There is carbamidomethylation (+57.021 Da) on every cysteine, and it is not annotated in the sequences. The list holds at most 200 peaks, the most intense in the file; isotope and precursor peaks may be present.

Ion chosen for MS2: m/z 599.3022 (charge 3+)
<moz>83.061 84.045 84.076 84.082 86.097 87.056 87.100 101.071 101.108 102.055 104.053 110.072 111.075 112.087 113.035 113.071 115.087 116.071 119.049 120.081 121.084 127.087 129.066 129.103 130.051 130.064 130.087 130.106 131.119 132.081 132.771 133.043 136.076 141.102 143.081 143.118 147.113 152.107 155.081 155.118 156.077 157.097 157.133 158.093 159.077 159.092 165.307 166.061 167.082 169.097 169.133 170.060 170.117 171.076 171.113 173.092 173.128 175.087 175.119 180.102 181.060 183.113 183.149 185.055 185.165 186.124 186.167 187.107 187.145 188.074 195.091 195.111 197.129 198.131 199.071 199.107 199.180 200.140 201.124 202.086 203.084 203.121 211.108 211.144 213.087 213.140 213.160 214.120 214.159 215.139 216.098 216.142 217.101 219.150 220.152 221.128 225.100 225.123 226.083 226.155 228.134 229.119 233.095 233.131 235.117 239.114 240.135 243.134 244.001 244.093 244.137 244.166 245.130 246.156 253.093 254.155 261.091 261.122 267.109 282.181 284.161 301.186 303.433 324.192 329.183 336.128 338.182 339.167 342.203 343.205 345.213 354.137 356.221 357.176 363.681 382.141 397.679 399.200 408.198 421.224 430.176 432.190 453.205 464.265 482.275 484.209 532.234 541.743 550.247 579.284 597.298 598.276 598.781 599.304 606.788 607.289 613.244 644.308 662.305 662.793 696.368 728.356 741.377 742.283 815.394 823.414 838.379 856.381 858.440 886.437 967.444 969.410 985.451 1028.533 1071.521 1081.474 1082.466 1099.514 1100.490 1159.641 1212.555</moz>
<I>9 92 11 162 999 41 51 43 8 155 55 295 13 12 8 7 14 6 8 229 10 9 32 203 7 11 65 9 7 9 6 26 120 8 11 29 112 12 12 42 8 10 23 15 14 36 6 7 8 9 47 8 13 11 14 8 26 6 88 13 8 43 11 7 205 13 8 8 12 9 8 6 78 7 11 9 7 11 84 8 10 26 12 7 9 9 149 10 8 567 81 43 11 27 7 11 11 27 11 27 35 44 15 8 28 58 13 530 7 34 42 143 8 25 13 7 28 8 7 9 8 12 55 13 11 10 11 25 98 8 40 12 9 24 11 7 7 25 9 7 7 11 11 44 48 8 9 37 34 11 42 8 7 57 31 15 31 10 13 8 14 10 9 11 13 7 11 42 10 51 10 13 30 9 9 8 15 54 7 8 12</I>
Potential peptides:
1) LEVLELNECVDHTPK	near certain
Calculated mass: 1794.8822 Da; Matched intensity: 70%; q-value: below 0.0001; Species: Felis catus; Residues the ladder does not order: L1-E2, L4-E5, E8-C9
Explained peaks:
- y1, 147.113
- y2, 244.166
- y3, 345.213
- y4, 482.275
- y5, 597.298
- y6, 696.368
- y8, 985.451
- y9^2+, 550.247
- y10, 1212.555
- y10^2+, 606.788
- b2, 243.134
- b3, 342.203
- y1-18, 129.103
- y1-17, 130.087
- y2-18, 226.155
- y4-18, 464.265
- y4-17^2+, 233.131
- y5-18, 579.284
- y7-18, 838.379
- y8-18, 967.444
- y9-18, 1081.474
- y9-17, 1082.466
- y11-18^2+, 662.305
- y11-17^2+, 662.793
- b2-18, 225.123
- b3-18, 324.192
- a2, 215.139
- parent^3+, 599.304
- int. TP-28, 171.113
- int. VL-28, 185.165
- int. TP, 199.107
- int. LN-28, 200.140
- int. EV-28, 201.124
- int. EV-18, 211.108
- int. VL, 213.160
- int. NE-28, 216.098
- int. DH-28, 225.100
- int. NE-18, 226.083
- int. LN, 228.134
- int. EV, 229.119
- int. HT, 239.114
- int. NE, 244.093
- int. DH, 253.093
- int. ELN-18, 339.167
- int. LEL, 356.221
- int. ELN, 357.176
- imm(E-18), 84.045
- imm(K-17), 84.082
- imm(L/I), 86.097
- imm(N), 87.056
- imm(K), 101.108
- imm(E), 102.055
- imm(H), 110.072
- imm(C(cam)), 133.043
- imm(L/I) isotope, 87.100
- imm(H) isotope, 111.075
- int. VL-28 isotope, 186.167
- a2 isotope, 216.142
- int. NE-28 isotope, 217.101
- b2 isotope, 244.137
- b3 isotope, 343.205
- y10^2+ isotope, 607.289

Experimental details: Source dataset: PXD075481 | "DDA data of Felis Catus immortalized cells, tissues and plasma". Biological source: Felis catus. Recorded for this sample: material: brain tissue; health: healthy. enzyme=trypsin. Mass spectrometer Q Exactive HF, fragmentation HCD.